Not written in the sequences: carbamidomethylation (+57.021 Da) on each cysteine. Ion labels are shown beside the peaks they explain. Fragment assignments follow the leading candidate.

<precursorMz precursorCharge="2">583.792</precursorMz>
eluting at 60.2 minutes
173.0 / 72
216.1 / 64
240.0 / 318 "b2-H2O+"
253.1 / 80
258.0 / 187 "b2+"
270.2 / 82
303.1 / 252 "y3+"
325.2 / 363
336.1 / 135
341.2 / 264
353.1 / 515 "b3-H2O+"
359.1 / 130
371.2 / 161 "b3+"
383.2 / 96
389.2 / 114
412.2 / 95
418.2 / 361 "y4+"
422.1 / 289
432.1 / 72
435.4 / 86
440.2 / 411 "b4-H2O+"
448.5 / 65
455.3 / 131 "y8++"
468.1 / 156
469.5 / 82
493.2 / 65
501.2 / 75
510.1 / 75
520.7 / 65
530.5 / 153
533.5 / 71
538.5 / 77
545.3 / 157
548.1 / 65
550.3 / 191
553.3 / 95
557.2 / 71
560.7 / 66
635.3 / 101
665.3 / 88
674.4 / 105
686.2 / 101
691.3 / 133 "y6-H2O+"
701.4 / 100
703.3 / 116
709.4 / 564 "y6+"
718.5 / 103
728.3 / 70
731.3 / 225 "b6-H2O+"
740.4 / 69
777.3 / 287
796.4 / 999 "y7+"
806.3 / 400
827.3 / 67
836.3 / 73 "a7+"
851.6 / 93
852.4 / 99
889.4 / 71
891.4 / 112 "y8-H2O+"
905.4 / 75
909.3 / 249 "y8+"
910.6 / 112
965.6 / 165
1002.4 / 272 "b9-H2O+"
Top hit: EQLSQYDGVK, 0.98
PTMs: none
Calculated monoisotopic mass: 1165.5615 Da
Explained intensity: 47%
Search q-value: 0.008
Source protein: Cytochrome b5-like Heme/Steroid binding domain containing protein, putative (CGC20_21060, A0A3S7X865)
Location: 78-87

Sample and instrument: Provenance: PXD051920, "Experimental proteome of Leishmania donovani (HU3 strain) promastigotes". Species: Leishmania donovani. Recorded for this sample: strain: HU3; material: promastigote cells; time: mid-logarithmic growth phase; medium: RPMI with 10% fetal bovine serum and hemin. Proteolysis was carried out with trypsin. Acquisition instrument: LTQ Orbitrap Velos. The fragment scans are low resolution (about ±0.5 m/z).